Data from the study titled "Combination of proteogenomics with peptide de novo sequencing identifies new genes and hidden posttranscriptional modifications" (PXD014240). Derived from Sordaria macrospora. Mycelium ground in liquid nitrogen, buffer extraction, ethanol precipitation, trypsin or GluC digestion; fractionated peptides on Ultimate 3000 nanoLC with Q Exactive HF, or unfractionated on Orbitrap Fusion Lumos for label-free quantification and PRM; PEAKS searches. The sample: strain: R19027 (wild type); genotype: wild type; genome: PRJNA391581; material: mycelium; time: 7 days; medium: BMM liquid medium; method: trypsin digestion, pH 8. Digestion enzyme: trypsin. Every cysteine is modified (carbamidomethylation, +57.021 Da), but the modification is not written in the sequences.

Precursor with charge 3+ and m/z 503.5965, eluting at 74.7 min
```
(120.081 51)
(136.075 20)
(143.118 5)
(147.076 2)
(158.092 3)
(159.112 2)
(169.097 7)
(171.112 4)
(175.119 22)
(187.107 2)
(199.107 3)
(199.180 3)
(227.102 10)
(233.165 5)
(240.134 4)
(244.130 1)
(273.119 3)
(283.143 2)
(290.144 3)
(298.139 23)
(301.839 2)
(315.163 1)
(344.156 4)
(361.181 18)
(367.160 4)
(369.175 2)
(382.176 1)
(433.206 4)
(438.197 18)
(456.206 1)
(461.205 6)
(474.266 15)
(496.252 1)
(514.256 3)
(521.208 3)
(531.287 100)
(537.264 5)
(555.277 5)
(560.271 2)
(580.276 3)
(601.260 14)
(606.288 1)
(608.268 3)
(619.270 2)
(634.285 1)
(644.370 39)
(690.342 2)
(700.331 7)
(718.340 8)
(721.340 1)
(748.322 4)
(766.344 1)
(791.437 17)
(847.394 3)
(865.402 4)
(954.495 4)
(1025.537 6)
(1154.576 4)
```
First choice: VSAPEAYFLGLADR
Confidence: confident
Also possible: nothing close
PTMs: none | Molecular formula: C69H105N17O21 | Matched intensity: 84% | Backbone bonds with an ion: 11 of 13 | Protein: Uncharacterized protein (SMACR_05937, A0A8S8ZE80) | Species: Sordaria macrospora | Precursor neutral mass: 1507.768 Da | Residues the ladder does not order: V1-S2, A3-P4
Fragment annotation:
120.081 imm(F)
136.075 imm(Y)
143.118 internal LG-CO
158.092 y1-NH3
159.112 a2
169.097 b2-H2O
171.112 internal LG
175.119 y1
187.107 b2
199.107 internal PE-CO
227.102 internal PE
240.134 b3-H2O
273.119 y2-NH3
290.144 y2
298.139 internal APE
344.156 y3-NH3
361.181 y3
369.175 internal APEA
382.176 internal AYF
461.205 internal PEAY
474.266 y4
514.256 y5-NH3
531.287 y5
537.264 b6-H2O
555.277 b6
608.268 internal PEAYF
644.370 y6
690.342 a7
700.331 b7-H2O
718.340 b7
791.437 y7
847.394 b8-H2O
865.402 b8
954.495 y8
1025.537 y9
1154.576 y10